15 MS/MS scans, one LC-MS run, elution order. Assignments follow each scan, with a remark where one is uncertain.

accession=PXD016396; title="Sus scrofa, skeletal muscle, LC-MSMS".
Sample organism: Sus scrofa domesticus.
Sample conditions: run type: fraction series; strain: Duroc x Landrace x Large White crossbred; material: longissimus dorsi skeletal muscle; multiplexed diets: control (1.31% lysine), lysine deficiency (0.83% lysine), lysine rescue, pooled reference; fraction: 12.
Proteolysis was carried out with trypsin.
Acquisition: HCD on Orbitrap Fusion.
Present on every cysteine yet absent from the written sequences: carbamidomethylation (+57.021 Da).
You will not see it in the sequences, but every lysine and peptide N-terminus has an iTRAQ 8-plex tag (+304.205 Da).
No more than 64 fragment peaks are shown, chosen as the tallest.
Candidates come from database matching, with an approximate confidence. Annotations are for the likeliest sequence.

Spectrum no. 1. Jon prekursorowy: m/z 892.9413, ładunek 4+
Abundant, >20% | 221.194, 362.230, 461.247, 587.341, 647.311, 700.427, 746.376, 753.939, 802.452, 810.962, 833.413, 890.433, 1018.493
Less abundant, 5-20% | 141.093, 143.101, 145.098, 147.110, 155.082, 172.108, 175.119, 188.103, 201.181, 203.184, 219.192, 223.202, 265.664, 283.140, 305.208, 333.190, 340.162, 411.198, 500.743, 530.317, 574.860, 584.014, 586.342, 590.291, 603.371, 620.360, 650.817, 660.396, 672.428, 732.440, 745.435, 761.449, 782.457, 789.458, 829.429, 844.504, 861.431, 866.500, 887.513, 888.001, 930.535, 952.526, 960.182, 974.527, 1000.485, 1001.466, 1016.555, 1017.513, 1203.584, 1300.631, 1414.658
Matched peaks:
175.119  y1
362.230  b1
890.433  b6
1018.493  b8
1203.584  b11
1000.485  b8-H2O
Top hit: GPGCDVGAGAGQGTSFVEAPSVCSSVFLAILPR isolated at M+1
Confidence in the match: long shot
Alternatives: GPGCDVGAGAGQ(deam)GTSFVEAPSVCSSVFLAILPR [long shot]

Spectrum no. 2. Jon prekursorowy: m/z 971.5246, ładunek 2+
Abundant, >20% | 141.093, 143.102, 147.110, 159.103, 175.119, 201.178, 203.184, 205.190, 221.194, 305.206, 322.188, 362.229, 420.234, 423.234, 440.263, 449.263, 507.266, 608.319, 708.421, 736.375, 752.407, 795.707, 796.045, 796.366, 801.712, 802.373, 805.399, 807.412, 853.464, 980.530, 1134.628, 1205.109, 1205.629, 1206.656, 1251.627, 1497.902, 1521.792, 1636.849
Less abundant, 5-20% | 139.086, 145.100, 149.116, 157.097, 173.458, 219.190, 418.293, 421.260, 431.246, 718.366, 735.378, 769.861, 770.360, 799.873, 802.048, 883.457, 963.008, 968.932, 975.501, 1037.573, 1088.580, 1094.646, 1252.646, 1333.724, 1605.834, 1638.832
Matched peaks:
175.119  y1
440.263  y4
752.407  y7
853.464  y8
1037.573  y10
1134.628  y11
1333.724  y13
1521.792  y15
420.234  b1
507.266  b2
608.319  b3
736.375  b4
807.412  b5
975.501  b7
1088.580  b8
423.234  y4-NH3
735.378  y7-NH3
718.366  b4-H2O
Top hit: DSTQAPAITPQSPPAR isolated at M+1
Confidence in the match: near certain
Mods: only the fixed ones
Calculated monoisotopic mass: 1940.0270 Da
Share of listed intensity explained: 34%

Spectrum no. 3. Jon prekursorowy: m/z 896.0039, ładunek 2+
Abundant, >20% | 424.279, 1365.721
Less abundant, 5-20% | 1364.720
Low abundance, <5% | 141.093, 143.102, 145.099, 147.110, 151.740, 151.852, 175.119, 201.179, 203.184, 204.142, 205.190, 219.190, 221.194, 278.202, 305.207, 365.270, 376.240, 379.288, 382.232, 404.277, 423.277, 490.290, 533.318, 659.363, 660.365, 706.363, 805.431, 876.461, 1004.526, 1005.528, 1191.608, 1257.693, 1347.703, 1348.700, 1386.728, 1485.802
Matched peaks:
175.119  y1
1257.693  y7
1386.728  y8
404.277  b1
533.318  b2
Top hit: VEYQKMVER isolated at M+1
Confidence in the match: toss-up

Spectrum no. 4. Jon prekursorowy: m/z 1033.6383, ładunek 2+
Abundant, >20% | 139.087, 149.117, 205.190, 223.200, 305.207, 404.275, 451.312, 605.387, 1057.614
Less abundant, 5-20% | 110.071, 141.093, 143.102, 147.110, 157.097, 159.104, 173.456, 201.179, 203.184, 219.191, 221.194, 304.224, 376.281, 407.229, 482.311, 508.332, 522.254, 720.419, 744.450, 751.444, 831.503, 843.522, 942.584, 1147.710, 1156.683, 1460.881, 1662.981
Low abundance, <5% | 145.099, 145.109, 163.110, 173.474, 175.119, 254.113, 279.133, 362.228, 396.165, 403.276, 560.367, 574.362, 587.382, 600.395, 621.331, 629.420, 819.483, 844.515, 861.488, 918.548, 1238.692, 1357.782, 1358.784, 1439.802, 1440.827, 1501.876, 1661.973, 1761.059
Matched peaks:
451.312  y1
508.332  y2
605.387  y3
720.419  y4
819.483  y5
918.548  y6
1661.973  y10
831.503  y10++
404.275  b1
600.395  b3
1147.710  b5
574.362  b5++
1460.881  b8
376.281  a1
629.420  PVK internal
744.450  PVKD internal
942.584  PVKDVV internal
305.207  whole tag
1662.981  y10 isotope
Top hit: VPVKDVVDPGK isolated at M+1
Confidence in the match: near certain
Mods: only the fixed ones
Calculated monoisotopic mass: 2064.2711 Da
Share of listed intensity explained: 46%

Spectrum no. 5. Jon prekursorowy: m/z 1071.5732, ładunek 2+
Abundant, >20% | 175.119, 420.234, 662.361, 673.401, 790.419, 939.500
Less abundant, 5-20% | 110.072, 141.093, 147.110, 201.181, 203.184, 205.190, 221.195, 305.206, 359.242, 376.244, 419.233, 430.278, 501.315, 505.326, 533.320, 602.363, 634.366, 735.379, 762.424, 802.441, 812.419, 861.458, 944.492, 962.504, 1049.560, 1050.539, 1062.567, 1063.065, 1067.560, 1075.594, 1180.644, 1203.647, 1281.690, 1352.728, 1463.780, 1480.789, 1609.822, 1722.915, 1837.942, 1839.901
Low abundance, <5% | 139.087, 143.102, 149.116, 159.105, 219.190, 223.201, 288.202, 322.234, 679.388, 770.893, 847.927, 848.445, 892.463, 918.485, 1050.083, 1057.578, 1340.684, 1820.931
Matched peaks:
1062.567  y7
1609.822  y12
1722.915  y13
420.234  b1
533.320  b2
662.361  b3-H2O
505.326  a2
1063.065  prec-NH3++
Top hit: N(deam)LM(ox)ESLAQGAEEPK
Confidence in the match: long shot
Alternatives: DLYSENYKTLMR isolated at M+1 [long shot]

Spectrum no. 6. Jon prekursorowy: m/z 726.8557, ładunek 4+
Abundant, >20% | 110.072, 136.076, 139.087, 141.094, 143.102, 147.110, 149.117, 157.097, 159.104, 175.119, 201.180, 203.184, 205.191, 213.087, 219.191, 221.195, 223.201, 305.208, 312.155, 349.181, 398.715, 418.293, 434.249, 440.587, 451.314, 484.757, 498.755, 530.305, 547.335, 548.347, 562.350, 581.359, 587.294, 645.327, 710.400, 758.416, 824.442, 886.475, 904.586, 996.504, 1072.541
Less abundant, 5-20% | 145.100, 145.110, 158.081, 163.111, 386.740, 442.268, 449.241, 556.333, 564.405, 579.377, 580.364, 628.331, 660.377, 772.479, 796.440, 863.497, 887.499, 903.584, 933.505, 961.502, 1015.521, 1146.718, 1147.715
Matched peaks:
451.314  y1
579.377  y2
863.497  y4
418.293  b1
581.359  b2
710.400  b3
824.442  b4
961.502  b5
587.294  b7++
562.350  y2-NH3
933.505  a5
312.155  PDV internal
110.072  imm(H)
136.076  imm(Y)
Top hit: IYENHPDVFSDSSMDHFQK
Confidence in the match: near certain
Mods: only the fixed ones
Calculated monoisotopic mass: 2903.4010 Da
Share of listed intensity explained: 26%

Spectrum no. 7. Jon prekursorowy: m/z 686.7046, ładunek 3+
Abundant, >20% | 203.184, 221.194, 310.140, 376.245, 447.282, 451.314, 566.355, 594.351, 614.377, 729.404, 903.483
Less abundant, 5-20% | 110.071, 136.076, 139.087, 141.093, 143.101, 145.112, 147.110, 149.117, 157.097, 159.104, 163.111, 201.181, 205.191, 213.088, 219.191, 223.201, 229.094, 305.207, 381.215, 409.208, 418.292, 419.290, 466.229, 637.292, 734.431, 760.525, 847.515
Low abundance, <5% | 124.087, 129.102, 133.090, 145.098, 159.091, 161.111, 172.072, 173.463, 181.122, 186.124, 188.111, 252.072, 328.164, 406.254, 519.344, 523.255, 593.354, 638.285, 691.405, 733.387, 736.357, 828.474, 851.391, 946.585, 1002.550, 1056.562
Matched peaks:
451.314  y1
614.377  y2
729.404  y3
828.474  y4
1056.562  y7
376.245  b1
447.282  b2
594.351  b3
691.405  b4
903.483  b6
1002.550  b7
419.290  a2
566.355  a3
129.102  VG-CO internal
157.097  VG internal
172.072  GN internal
213.088  PD internal
229.094  GGN internal
310.140  PPD internal
409.208  PPDV internal
466.229  PPDVG internal
136.076  imm(Y)
Top hit: AAFPPDVGGNVDYK
Confidence in the match: near certain
Mods: only the fixed ones
Calculated monoisotopic mass: 2057.1043 Da
Share of listed intensity explained: 59%

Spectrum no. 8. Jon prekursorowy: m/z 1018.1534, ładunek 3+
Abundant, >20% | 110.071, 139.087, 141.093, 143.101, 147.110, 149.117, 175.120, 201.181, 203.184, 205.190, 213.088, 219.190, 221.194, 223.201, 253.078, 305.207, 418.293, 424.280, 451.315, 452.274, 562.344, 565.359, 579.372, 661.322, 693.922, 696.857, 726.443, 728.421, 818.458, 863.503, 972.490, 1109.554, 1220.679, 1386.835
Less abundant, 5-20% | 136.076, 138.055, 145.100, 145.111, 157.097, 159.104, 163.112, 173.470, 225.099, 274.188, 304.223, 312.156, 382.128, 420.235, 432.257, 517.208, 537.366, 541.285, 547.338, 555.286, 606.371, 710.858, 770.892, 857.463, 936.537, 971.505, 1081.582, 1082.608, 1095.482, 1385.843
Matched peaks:
451.315  y1
579.372  y2
726.443  y3
863.503  y4
432.257  y4++
452.274  b1
565.359  b2
728.421  b3
857.463  b4
972.490  b5
1109.554  b6
555.286  b6++
661.322  b8++
710.858  b9++
1095.482  b16++
562.344  y2-NH3
424.280  a1
537.366  a2
213.088  PD internal
312.156  PDV internal
110.071  imm(H)
136.076  imm(Y)
Top hit: FIYEN(deam)HPDVFSDSSMDHFQK
Confidence in the match: near certain
Mods: deamidation on N5
Calculated monoisotopic mass: 3051.4534 Da
Share of listed intensity explained: 45%

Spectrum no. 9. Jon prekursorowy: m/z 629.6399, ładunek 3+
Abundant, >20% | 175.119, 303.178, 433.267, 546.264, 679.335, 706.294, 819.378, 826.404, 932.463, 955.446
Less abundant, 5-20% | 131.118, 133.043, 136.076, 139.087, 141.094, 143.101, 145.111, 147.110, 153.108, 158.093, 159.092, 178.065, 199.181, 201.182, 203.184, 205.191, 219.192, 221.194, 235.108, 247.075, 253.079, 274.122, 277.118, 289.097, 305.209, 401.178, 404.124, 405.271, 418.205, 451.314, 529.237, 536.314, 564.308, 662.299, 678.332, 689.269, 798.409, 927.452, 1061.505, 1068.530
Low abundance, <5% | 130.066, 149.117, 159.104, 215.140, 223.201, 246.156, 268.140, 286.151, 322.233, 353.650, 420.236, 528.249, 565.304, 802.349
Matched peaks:
175.119  y1
246.156  y2
303.178  y3
418.205  y4
546.264  y5
706.294  y6
353.650  y6++
819.378  y7
932.463  y8
1061.505  y9
662.299  y11++
433.267  b1
564.308  b2
679.335  b3
826.404  b4
955.446  b5
1068.530  b6
158.093  y1-NH3
286.151  y3-NH3
401.178  y4-NH3
529.237  y5-NH3
689.269  y6-NH3
802.349  y7-NH3
536.314  a2
798.409  a4
927.452  a5
247.075  MD internal
274.122  LC internal
277.118  FE internal
289.097  CQ internal
404.124  CQN(deam) internal
133.043  imm(C(cam))
Top hit: QMDFELLCQN(deam)GAR
Confidence in the match: near certain
Mods: deamidation on N10
Calculated monoisotopic mass: 1885.8969 Da
Share of listed intensity explained: 78%

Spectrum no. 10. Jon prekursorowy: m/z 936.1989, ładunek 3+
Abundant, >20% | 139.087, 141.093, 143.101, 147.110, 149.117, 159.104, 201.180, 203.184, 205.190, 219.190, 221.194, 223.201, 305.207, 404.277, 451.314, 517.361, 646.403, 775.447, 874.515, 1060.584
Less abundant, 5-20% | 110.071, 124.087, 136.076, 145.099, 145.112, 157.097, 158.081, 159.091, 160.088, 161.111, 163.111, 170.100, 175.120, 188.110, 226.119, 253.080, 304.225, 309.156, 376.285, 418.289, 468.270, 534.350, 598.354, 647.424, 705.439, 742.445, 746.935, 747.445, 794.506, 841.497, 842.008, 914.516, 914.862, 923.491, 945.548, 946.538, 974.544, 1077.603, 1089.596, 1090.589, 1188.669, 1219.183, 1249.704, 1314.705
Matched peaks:
451.314  y1
598.354  y2
404.277  b1
517.361  b2
646.403  b3
775.447  b4
874.515  b5
945.548  b6
1060.584  b7
746.935  b8++
974.544  b12++
534.350  y2-CH4SO
794.506  y4-CH4SO
1249.704  y8-CH4SO
376.285  a1
747.445  a4
Top hit: VLEEVADKPQTEFLM(ox)K isolated at M+1
Confidence in the match: near certain
Mods: oxidation on M15
Calculated monoisotopic mass: 2804.5762 Da
Share of listed intensity explained: 32%

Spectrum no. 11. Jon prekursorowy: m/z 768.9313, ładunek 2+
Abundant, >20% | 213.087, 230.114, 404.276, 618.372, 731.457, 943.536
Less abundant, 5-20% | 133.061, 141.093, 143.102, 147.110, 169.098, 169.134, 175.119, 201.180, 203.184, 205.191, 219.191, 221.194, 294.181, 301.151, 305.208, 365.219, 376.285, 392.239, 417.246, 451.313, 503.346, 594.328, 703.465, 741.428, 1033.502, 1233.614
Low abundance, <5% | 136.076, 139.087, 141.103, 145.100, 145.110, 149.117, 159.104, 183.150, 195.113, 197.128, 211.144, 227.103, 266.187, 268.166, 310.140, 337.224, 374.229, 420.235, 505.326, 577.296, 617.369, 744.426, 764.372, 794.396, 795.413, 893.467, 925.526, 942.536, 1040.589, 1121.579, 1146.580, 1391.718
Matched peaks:
133.061  y1
230.114  y2
301.151  y3
594.328  y6
404.276  b1
503.346  b2
618.372  b3
731.457  b4
943.536  b6
1040.589  b7
213.087  y2-NH3
577.296  y6-NH3
925.526  b6-H2O
376.285  a1
703.465  a4
141.103  AP-CO internal
169.098  AP internal
169.134  PV-CO internal
183.150  IP-CO internal
195.113  PP internal
197.128  PV internal
211.144  IP internal
268.166  PVA internal
294.181  PPV internal
310.140  PDP internal
365.219  PPVA internal
Top hit: VVDIPDPPVAPN
Confidence in the match: near certain
Mods: only the fixed ones
Calculated monoisotopic mass: 1535.8502 Da
Share of listed intensity explained: 68%

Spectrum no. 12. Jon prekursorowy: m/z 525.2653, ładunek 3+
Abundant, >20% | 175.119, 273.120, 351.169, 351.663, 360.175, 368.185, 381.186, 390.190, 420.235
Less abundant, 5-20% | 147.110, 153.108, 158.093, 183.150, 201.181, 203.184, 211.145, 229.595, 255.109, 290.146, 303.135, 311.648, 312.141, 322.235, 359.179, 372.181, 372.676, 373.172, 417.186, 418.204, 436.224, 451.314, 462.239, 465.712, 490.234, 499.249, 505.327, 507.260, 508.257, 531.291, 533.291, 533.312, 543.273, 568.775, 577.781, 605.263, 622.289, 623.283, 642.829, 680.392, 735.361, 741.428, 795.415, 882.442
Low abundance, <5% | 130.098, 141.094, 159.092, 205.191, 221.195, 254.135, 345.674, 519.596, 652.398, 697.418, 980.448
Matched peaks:
175.119  y1
290.146  y2
418.204  y3
531.291  y4
741.428  y6
577.781  y9++
680.392  b3
158.093  y1-NH3
273.120  y2-NH3
568.775  y9-H2O++
505.327  a2
652.398  a3
519.596  prec-NH3+++
Top hit: DLFDPIIQDR plus a calcium ion in place of two protons (+37.947 Da), site not determined
Confidence in the match: very likely

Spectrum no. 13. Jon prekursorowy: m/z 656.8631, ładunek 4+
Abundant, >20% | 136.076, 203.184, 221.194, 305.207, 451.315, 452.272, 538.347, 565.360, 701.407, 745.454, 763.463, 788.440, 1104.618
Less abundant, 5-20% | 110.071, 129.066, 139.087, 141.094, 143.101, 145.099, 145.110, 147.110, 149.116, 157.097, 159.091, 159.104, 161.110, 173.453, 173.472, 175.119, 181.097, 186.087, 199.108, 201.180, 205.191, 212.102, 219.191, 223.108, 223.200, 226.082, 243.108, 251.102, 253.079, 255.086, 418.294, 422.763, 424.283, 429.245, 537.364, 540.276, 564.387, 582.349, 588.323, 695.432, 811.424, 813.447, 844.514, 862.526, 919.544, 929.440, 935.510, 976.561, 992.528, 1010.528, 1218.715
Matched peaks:
451.315  y1
538.347  y2
701.407  y3
788.440  y4
935.510  y5
992.528  y6
452.272  b1
565.360  b2
763.463  b4
862.526  b5
919.544  b6
976.561  b7
1104.618  b8
745.454  b4-H2O
844.514  b5-H2O
424.283  a1
537.364  a2
129.066  AG internal
157.097  VG internal
186.087  GQ internal
223.108  SY-CO internal
243.108  GGQ internal
251.102  SY internal
540.276  PTVGGQ internal
136.076  imm(Y)
Top hit: FLPTVGGQLGTAGQGFSYSK isolated at M+1
Confidence in the match: near certain
Mods: only the fixed ones
Calculated monoisotopic mass: 2622.4267 Da
Share of listed intensity explained: 60%

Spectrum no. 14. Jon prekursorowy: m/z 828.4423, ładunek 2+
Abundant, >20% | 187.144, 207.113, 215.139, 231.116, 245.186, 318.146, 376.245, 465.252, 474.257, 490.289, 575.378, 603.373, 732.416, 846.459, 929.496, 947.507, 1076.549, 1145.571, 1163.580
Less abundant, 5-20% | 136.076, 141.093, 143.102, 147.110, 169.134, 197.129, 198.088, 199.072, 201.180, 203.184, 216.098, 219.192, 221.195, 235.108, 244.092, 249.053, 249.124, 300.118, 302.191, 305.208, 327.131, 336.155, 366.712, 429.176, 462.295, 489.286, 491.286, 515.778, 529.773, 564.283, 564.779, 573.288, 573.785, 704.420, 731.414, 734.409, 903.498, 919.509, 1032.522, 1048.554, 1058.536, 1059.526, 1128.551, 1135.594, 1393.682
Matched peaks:
245.186  y2
376.245  b1
490.289  b2
603.373  b3
732.416  b4
846.459  b5
947.507  b6
1076.549  b7
1163.580  b8
929.496  b6-H2O
1058.536  b7-H2O
1059.526  b7-NH3
1145.571  b8-H2O
1393.682  b10-H2O
462.295  a2
575.378  a3
704.420  a4
919.509  a6
1048.554  a7
187.144  TL-CO internal
197.129  TL-H2O internal
198.088  NT-H2O internal
207.113  SF-CO internal
215.139  TL internal
216.098  NT internal
235.108  SF internal
244.092  EN internal
249.124  FT internal
318.146  SFT-H2O internal
336.155  SFT internal
Top hit: ANIENTESFTLL
Confidence in the match: near certain
Mods: only the fixed ones
Calculated monoisotopic mass: 1654.8721 Da
Share of listed intensity explained: 70%

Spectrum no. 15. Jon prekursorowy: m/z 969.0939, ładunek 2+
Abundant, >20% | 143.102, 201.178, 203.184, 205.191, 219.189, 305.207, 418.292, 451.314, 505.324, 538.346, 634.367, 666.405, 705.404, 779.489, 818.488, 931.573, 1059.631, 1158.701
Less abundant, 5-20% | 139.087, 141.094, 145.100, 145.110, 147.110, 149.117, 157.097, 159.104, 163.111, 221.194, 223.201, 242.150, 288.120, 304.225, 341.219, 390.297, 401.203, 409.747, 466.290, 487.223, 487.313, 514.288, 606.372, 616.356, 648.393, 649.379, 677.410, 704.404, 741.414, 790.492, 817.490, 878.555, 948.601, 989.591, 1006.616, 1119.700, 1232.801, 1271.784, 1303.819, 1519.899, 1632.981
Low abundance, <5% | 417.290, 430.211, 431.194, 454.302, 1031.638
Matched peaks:
451.314  y1
538.346  y2
666.405  y3
779.489  y4
878.555  y5
1006.616  y6
1119.700  y7
1303.819  y9
1519.899  y11
418.292  b1
505.324  b2
634.367  b3
705.404  b4
818.488  b5
931.573  b6
1059.631  b7
1158.701  b8
1271.784  b9
648.393  y3-H2O
649.379  y3-NH3
989.591  y6-NH3
487.313  b2-H2O
616.356  b3-H2O
390.297  a1
606.372  a3
677.410  a4
790.492  a5
1031.638  a7
242.150  IQ internal
288.120  SEA internal
341.219  IQV internal
401.203  SEAI internal
454.302  IIQV internal
Top hit: ISEAIIQVLQSK
Confidence in the match: near certain
Mods: only the fixed ones
Calculated monoisotopic mass: 1936.1818 Da
Share of listed intensity explained: 66%